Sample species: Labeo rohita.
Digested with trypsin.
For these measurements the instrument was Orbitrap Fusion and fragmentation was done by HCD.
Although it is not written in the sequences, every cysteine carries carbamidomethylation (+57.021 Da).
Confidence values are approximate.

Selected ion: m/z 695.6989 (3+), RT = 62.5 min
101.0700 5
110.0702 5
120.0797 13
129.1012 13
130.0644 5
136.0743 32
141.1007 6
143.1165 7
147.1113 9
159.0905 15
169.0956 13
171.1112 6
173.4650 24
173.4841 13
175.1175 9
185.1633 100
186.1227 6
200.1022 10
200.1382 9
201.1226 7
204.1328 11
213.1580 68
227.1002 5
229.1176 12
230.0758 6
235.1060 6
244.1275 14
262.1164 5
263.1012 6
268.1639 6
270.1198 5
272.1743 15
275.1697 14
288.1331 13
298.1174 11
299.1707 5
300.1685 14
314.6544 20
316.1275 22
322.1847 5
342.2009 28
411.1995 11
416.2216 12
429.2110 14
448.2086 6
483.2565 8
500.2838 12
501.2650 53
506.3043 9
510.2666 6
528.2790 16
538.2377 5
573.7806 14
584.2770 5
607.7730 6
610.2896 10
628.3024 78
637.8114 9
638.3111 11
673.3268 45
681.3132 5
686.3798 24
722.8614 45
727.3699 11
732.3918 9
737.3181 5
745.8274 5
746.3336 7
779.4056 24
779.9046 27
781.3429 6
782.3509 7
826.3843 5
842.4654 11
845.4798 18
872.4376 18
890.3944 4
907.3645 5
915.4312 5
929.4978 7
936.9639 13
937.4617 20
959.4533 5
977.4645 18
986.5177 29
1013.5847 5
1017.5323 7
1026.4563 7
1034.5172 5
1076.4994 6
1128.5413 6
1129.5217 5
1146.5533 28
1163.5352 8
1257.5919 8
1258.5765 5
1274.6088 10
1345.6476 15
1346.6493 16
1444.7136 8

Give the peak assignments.
147.1113 is y1 | 204.1328 is y2 | 275.1697 is y3 | 501.2650 is y5 | 686.3798 is y7 | 842.4654 is y9 | 929.4978 is y10 | 986.5177 is y11 | 1146.5533 is y12 | 573.7806 is y12^2 | 1274.6088 is y13 | 637.8114 is y13^2 | 1345.6476 is y14 | 673.3268 is y14^2 | 1444.7136 is y15 | 722.8614 is y15^2 | 779.4056 is y16^2 | 872.4376 is y17^2 | 936.9639 is y18^2 | 213.1580 is b2 | 342.2009 is b3 | 528.2790 is b4 | 129.1012 is y1-18 | 186.1227 is y2-18 | 483.2565 is y5-18 | 1128.5413 is y12-18 | 1129.5217 is y12-17 | 1257.5919 is y13-17 | 510.2666 is b4-18 | 185.1633 is a2 | 500.2838 is a4 | 143.1165 is internal-VA-28 | 171.1112 is internal-VA | 200.1022 is internal-AQ | 201.1226 is internal-VE-28 | 227.1002 is internal-PE | 229.1176 is internal-VE | 244.1275 is internal-SGV | 272.1743 is internal-WI-28 | 288.1331 is internal-EW-28 | 298.1174 is internal-EW-18 | 299.1707 is internal-VAQ | 300.1685 is internal-WI | 316.1275 is internal-EW | 411.1995 is internal-EWI-18 | 429.2110 is internal-EWI | 101.0700 is imm(Q) | 159.0905 is imm(W) | 638.3111 is y13^2 13C | 779.9046 is y16^2 13C | 937.4617 is y18^2 13C | 1346.6493 is y14 13C

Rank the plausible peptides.
1. LVEWIVAQCGSGVGKPEAGK [0.99]

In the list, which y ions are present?
y1, y2, y3, y5, y7, y9, y10, y11, y12, y13, y14, y15, y16, y17 and y18.

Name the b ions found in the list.
b2, b3 and b4.